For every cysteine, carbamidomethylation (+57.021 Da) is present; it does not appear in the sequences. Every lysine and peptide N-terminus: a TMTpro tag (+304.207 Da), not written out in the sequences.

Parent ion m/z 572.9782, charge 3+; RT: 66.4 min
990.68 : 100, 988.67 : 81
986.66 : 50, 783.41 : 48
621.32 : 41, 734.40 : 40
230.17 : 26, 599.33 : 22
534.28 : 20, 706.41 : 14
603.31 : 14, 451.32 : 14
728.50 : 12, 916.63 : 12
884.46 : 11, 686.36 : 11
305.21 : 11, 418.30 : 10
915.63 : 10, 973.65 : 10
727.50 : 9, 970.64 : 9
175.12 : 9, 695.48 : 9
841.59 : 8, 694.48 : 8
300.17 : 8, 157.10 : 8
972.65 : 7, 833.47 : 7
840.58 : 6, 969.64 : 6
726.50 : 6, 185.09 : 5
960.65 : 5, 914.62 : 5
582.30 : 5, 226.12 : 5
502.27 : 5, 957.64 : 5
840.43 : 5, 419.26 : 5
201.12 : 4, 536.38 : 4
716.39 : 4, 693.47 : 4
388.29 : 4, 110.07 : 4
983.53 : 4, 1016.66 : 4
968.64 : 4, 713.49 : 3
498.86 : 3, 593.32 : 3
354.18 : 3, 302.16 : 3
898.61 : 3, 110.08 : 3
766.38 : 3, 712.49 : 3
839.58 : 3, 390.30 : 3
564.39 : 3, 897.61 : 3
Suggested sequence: NDSLVTPSPQQAR
How sure: 99%
Alternatives: none in contention
Elemental formula: C66[13C]7H122N20[15N]2O25
Error: +0.0 ppm
Matched intensity: 37%
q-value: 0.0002
Protein: Isoform 2 of Mitochondrial fission factor (MFF, Q9GZY8-2)
Measured neutral mass: 1715.913 Da
Interpreted peaks:
- y1, 175.12
- y5++, 300.17
- intact tag, 305.21
- PQQ internal, 354.18
- b1, 419.26
- y4, 502.27
- b2, 534.28
- y5-NH3, 582.30
- a3, 593.32
- y5, 599.33
- b3-H2O, 603.31
- b3, 621.32
- y6, 686.36
- a4, 706.41
- b4-H2O, 716.39
- b4, 734.40
- y7-NH3, 766.38
- y7, 783.41
- b5, 833.47
- y8, 884.46
- y9, 983.53

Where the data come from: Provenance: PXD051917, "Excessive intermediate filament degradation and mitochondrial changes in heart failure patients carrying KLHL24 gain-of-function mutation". This sample is of Homo sapiens origin. For digestion, trypsin was used. Setup: Orbitrap Exploris 480, HCD.